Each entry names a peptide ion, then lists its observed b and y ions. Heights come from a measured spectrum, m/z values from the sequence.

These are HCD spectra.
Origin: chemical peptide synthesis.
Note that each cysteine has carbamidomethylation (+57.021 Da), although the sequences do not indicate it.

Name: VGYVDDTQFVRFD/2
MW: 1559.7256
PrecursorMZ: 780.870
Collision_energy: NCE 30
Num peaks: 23
157.097 7 b2
281.113 6 y2
320.160 69 b3
419.229 6 b4
437.214 41 y3
534.256 5 b5
536.283 20 y4
621.293 3 y10++
640.817 2 b11++
649.283 3 b6
683.351 29 y5
731.336 1 y12++
811.410 21 y6
878.389 2 b8
912.457 32 y7
1025.457 2 b9
1027.484 35 y8
1124.526 7 b10
1142.511 100 y9
1241.580 39 y10
1280.627 1 b11
1404.643 5 y11
1461.664 11 y12

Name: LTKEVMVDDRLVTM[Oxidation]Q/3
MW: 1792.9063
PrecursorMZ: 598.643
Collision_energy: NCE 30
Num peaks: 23
147.076 100 y1
215.139 15 b2
294.112 32 y2
343.234 7 b3
351.696 4 b6++
395.159 32 y3
401.231 2 b7++
458.744 3 b8++
472.277 25 b4
571.345 27 b5
594.308 23 b10++
650.850 39 b11++
700.384 43 b12++
702.385 25 b6
750.908 32 b13++
790.395 2 y13++
824.426 19 b14++
878.440 3 y7
916.481 8 b8
993.467 10 y8
1092.535 2 y9
1187.609 3 b10
1300.693 2 b11

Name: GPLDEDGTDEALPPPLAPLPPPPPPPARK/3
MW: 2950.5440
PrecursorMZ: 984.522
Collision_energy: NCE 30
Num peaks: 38
155.081 3 b2
268.166 2 b3
284.682 1 y5++
333.208 7 y6++
381.735 14 y7++
383.193 4 b4
430.261 43 y8++
478.787 31 y9++
512.235 2 b5
527.314 100 y10++
568.357 3 y5
583.856 1 y11++
627.262 4 b6
632.382 2 y12++
665.409 7 y6
667.901 1 y13++
684.284 1 b7
762.462 10 y7
772.969 2 y15++
785.331 1 b8
821.496 10 y16++
859.515 26 y8
870.022 36 y17++
900.358 2 b9
956.568 26 y9
1029.401 2 b10
1053.620 56 y10
1100.438 5 b11
1166.704 2 y11
1213.522 26 b12
1263.757 17 y12
1310.575 5 b13
1334.794 2 y13
1407.627 1 b14
1544.931 1 y15
1617.764 1 b16
1688.801 3 b17
1898.938 2 b19

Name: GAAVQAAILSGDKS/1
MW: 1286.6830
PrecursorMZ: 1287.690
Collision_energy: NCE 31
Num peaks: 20
200.103 23 b3
234.145 8 y2
299.171 34 b4
406.193 10 y4
427.230 12 b5
493.225 38 y5
498.267 39 b6
569.304 100 b7
606.309 76 y6
682.388 74 b8
719.393 47 y7
790.430 44 y8
795.472 25 b9
861.468 33 y9
882.504 11 b10
989.526 17 y10
1054.553 9 b12
1088.595 12 y11
1159.632 11 y12
1182.648 6 b13

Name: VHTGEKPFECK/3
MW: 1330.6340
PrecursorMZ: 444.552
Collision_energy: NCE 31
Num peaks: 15
147.113 25 y1
237.135 93 b2
307.143 43 y2
338.182 14 b3
340.657 67 y5++
404.705 14 y6++
436.186 17 y3
469.226 6 y7++
497.737 25 y8++
524.246 12 b5
548.261 100 y9++
583.254 26 y4
616.790 14 y10++
680.307 89 y5
808.402 11 y6

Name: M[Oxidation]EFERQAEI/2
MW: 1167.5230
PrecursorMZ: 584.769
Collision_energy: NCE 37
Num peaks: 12
132.102 44 y1
277.085 28 b2
419.182 12 b6++
424.154 13 b3
616.341 31 y5
709.297 8 b5
745.384 50 y6
837.356 14 b6
892.452 100 y7
908.393 18 b7
1021.495 27 y8
1037.436 15 b8

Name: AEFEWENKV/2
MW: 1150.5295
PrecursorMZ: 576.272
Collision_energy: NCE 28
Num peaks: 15
118.086 8 y1
201.087 95 b2
246.181 14 y2
348.155 17 b3
360.224 27 y3
476.232 20 y7++
477.198 13 b4
489.267 22 y4
663.277 5 b5
675.346 81 y5
792.320 5 b6
804.389 44 y6
906.363 3 b7
951.457 100 y7
1080.500 5 y8

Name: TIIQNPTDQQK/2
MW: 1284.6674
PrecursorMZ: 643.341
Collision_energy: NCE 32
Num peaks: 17
147.113 6 y1
215.139 97 b2
275.171 5 y2
328.223 12 b3
358.682 8 y6++
403.230 12 y3
415.704 1 y7++
456.282 4 b4
479.733 3 y8++
518.257 12 y4
536.275 3 y9++
570.325 2 b5
619.305 8 y5
716.357 100 y6
830.400 60 y7
958.459 17 y8
1071.543 29 y9